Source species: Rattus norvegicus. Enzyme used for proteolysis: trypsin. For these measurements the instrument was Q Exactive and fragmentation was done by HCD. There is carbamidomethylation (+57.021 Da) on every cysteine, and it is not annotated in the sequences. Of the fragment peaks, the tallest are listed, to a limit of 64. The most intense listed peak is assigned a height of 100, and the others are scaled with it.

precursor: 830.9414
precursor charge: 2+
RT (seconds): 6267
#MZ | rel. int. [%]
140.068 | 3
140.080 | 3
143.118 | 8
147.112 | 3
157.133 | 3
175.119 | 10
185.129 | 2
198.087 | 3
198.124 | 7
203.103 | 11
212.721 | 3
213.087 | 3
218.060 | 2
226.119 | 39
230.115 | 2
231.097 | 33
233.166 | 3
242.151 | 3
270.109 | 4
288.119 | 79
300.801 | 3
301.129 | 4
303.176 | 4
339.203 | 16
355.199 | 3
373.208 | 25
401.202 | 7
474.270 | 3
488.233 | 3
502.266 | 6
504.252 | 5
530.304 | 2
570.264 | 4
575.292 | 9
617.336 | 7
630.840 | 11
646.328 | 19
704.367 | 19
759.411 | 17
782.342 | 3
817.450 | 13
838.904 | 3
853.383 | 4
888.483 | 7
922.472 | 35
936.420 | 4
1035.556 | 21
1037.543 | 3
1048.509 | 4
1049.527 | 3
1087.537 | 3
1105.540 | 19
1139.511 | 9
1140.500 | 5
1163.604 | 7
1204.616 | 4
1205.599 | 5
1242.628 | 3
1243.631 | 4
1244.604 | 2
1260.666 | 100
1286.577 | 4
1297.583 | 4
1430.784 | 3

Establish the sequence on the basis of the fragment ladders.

For precursor m/z 830.9414 and charge 2+: neutral mass 1659.868 Da.

The y series is read from the C-terminus and starts from water plus a proton (19.018):
y1 175.119: +156.101 = R
y ion 303.176: +128.057 = a gap that fits Q, or A + G (order open)
y ion 504.252: +201.076 = a gap that fits N + S (order open)
y ion 575.292: +71.040 = A
y ion 646.328: +71.036 = A
y ion 759.411: +113.083 = L/I
y ion 922.472: +163.061 = Y
y ion 1035.556: +113.084 = L/I
y ion 1163.604: +128.048 = Q
y ion 1260.666: +97.062 = P
y ion 1430.784: +170.118 = a gap that fits A + V, or G + L/I (order open)
Whole peptide (MH+) minus the last y ion: 230.09 = a gap that fits E + T, or M + V (order open)

b ladder as read from the N-terminus, with a proton (1.007) as the base:
b2 231.097: +230.090 = a gap that fits E + T, or M + V (order open)
b3 288.119: +57.022 = G
b4 401.202: +113.083 = L/I

From these steps alone: {230.090}GLPQLYLAA{201.076}{128.057}R. L = Leu or Ile.

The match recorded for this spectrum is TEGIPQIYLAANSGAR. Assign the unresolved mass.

The gap of 230.090 is TE, calculated 230.090.
The gap of 201.076 is NS, calculated 201.075.
The gap of 128.057 is GA, calculated 128.059.
The whole peptide comes to 1659.858 Da, against 1659.868 measured.

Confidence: 90%
Assignments:
int. LA-28 157.133
y1 175.119
int. LA 185.129
int. PQ-28 198.124
a2 203.103
b2-18 213.087
int. PQ 226.119
b2 231.097
int. QI 242.151
b3-18 270.109
b3 288.119
y3 303.176
int. IPQ 339.203
a4 373.208
b4 401.202
int. PQIY 502.266
y5 504.252
y6 575.292
y12(2+) 630.840
y7 646.328
y8 759.411
y9 922.472
y10 1035.556
y11 1163.604
y12-17 1243.631
y12 1260.666
y14 1430.784